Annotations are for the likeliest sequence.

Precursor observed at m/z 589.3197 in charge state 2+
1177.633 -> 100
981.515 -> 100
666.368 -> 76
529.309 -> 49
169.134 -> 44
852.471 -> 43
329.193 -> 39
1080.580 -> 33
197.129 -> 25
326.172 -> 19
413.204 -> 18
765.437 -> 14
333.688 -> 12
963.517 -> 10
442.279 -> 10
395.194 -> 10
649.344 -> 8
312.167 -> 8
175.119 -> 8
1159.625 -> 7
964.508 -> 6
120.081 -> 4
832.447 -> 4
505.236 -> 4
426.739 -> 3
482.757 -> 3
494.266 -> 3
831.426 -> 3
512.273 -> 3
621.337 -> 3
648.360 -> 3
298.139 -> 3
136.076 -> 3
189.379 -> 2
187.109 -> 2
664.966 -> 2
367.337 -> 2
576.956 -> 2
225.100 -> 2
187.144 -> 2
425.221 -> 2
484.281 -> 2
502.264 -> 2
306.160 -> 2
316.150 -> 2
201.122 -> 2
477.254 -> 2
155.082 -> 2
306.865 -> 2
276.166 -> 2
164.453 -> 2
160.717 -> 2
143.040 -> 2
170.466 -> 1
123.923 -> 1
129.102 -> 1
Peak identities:
ion	m/z
internal PG	155.08
a2+	169.13
y1+	175.12
internal SV	187.11
b2+	197.13
internal SI	201.12
internal HS	225.10
internal VES-H2O	298.14
y3-NH3+	312.17
internal VES	316.15
b3+	326.17
y3+	329.19
y6++	333.69
b4-H2O+	395.19
b4+	413.20
y8++	426.74
y4+	442.28
b5-H2O+	494.27
b10++	502.26
b5+	512.27
y5+	529.31
y6-H2O+	648.36
y6-NH3+	649.34
y6+	666.37
y7+	765.44
y8+	852.47
y9+	981.52
y10+	1080.58
precursor+	1177.63
Assignment: PVESVHSIPGR
Confidence: secure, 99%
Next best: none close
Mods: none
Calculated mass: 1176.6251 Da
Error: -0.2 ppm
Share of listed intensity explained: 89%
Bonds covered: 9 of 10
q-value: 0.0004
Observed mass: 1176.625 Da
Cleavage: one end was not made by the enzyme
Residues whose order the peaks leave open: P9-G10

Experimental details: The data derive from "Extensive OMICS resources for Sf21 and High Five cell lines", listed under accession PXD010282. The study covers Spodoptera frugiperda and Trichoplusia ni. Sample details: strain: High Five; material: cells; extract: tryptic peptides, high pH reversed-phase prefractionated; method: MaxQuant Andromeda peak list, HCD FTMS. Protease used: trypsin. Where isotope peaks gave a fragment's charge, it was converted to its singly charged m/z.